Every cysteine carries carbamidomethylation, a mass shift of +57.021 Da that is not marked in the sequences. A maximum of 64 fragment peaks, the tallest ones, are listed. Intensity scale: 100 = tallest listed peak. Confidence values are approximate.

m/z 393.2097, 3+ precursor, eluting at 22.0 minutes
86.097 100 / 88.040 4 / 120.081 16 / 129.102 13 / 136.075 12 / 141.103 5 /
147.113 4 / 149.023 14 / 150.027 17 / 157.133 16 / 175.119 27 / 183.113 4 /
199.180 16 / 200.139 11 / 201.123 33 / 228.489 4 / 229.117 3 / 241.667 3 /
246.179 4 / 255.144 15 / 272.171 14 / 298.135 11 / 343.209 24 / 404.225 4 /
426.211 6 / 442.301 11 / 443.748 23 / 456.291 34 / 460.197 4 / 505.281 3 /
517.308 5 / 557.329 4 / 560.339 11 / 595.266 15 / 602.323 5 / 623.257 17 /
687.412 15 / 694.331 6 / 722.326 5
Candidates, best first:
1. MRDGYVLAPR (confidence 99%)
Modifications: none
Molecular formula: C51H84N16O14S
Error: -0.1 ppm
Explained intensity: 51%
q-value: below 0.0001
Observed mass: 1176.607 Da
Stretches of unproven order: M1-G4
Peaks accounted for: Imm-L/I at 86.097, y4+ at 456.291, y1+ at 175.119, y3+ at 343.209, b5+ at 623.257, a5+ at 595.266, y2-NH3+ at 255.144, y2+ at 272.171, Imm-Y at 136.075, a6+ at 694.331, b6+ at 722.326, Imm-D at 88.040, b4+ at 460.197

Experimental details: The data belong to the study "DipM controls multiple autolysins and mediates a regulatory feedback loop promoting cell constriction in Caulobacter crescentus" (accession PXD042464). Species: Caulobacter vibrioides. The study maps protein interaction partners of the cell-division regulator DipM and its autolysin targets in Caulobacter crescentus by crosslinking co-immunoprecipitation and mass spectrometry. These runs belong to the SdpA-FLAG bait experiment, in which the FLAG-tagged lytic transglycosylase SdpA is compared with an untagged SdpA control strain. Sample conditions: strain: NA1000 derivative; material: cells; extract: anti-FLAG co-immunoprecipitation after formaldehyde crosslinking. Protein digestion was performed with trypsin. MS2 spectra: HCD, acquired on Q Exactive Plus.